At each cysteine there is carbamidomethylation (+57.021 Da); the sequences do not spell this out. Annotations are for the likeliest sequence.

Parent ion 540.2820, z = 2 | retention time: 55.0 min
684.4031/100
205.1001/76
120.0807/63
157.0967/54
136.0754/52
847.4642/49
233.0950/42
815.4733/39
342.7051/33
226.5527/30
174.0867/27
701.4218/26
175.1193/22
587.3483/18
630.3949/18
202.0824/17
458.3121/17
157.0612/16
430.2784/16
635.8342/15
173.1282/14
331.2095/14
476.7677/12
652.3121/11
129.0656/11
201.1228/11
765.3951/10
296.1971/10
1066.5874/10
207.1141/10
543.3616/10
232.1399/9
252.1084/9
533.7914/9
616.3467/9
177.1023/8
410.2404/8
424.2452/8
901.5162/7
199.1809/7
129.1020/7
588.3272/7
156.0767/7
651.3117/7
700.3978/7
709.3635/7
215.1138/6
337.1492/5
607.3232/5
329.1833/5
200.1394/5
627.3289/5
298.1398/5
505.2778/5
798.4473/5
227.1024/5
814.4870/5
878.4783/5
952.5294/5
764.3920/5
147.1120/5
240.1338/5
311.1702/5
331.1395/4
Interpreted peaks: {"y1 +R": 175.1193, "y4 +AVL": 458.3121, "y5 +E": 587.3483, "y6 +P": 684.4031, "y6++": 342.7051, "y7 +Y": 847.4642, "b2 +TM": 233.0950, "a2": 205.1001, "PEA internal": 298.1398, "Imm-Y": 136.0754}
Proposed peptides:
* TMYPEAVLR | 0.99
Mods: none
Calculated monoisotopic mass: 1078.5481 Da
Precursor mass error: +1.2 ppm
Share of listed intensity explained: 39%
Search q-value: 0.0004
Source protein: Ribosomal protein uS12 methylthiotransferase RimO (rimO, H9UDW7)
Protein positions: 286-294
Taxon: Fervidobacterium pennivorans
Neutral mass: 1078.549 Da

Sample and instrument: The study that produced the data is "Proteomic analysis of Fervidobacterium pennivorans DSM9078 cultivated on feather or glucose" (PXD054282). The analysed material came from Fervidobacterium pennivorans DSM 9078. Recorded for this sample: strain: DSM 9078; genome: CP003260. Digestion protease: trypsin. Tandem mass spectra were obtained on Orbitrap Exploris 480.